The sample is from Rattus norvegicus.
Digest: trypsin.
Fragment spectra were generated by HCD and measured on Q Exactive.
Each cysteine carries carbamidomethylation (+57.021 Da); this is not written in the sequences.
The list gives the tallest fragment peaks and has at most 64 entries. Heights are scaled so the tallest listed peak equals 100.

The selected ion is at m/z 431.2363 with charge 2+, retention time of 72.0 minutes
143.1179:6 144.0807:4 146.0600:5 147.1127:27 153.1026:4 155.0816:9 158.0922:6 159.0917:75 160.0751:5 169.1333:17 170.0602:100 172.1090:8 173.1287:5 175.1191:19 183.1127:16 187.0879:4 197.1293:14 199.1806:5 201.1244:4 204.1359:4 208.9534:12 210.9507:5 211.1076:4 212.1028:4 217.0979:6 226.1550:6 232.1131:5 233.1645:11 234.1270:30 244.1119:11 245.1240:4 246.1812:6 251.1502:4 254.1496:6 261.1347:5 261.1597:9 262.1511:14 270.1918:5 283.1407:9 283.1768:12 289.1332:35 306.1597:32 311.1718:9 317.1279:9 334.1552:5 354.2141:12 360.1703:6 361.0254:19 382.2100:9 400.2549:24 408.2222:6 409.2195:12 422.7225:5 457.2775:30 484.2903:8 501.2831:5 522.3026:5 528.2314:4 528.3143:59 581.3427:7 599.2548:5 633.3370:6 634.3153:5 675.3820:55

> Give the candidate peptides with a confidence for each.
WFAGPGVK
Probability correct: 99%
Also possible: n/a

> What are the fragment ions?
y1 at 147.1127, y2 at 246.1812, y4 at 400.2549, y5 at 457.2775, y6 at 528.3143, y7 at 675.3820, b2 at 334.1552, a2 at 306.1597, precursor-NH3^2 at 422.7225, int GPG at 212.1028, int PGV at 254.1496, int AGPG at 283.1407, int GPGV at 311.1718, immonium W at 159.0917

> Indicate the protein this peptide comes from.
Acyl-coenzyme A amino acid N-acyltransferase 2 (Acnat2, Q5FVR5), residues 130 to 137; it is shared, with other genes numbering 2.